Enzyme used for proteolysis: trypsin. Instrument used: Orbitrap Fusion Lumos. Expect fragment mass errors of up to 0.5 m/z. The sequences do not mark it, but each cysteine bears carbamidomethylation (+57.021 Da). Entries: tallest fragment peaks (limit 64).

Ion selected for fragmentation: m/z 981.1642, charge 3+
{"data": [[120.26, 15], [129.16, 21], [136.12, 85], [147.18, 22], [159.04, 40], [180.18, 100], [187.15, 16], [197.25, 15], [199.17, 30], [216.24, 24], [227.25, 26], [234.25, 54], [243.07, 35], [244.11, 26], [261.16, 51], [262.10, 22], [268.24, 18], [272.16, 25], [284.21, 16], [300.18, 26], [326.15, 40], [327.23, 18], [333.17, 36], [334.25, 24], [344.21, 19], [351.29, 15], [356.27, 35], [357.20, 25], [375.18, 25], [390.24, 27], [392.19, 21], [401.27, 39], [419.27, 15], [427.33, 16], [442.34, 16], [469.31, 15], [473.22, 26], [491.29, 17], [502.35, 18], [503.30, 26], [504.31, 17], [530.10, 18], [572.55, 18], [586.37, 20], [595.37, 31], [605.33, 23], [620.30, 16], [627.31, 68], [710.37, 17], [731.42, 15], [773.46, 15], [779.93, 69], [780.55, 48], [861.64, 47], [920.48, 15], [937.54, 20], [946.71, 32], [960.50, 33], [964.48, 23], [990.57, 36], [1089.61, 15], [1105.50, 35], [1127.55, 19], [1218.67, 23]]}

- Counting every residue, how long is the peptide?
  A total of 25 residues.

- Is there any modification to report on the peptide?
  Yes, the peptide has oxidation on M2.

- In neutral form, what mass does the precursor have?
  Applying (m/z − 1.00728) × 3 yields 2940.471 Da.

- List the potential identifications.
  IM(ox)NQTFWIGIYPGLTTEHLDYVVSK, probability 99%

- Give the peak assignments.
  147.18 (y1), 234.25 (y2), 333.17 (y3), 595.37 (y5), 710.37 (y6), 960.50 (y8), 1089.61 (y9), 779.93 (y14++), 861.64 (y15++), 946.71 (y17++), 261.16 (b2), 375.18 (b3), 503.30 (b4), 129.16 (y1-H2O), 586.37 (b5-H2O), 920.48 (b7-NH3), 469.31 (y12+++ or b7++), 731.42 (y13++ or y19+++), 937.54 (b7 or y17-H2O++), 136.12 (Y immonium), 159.04 (W immonium)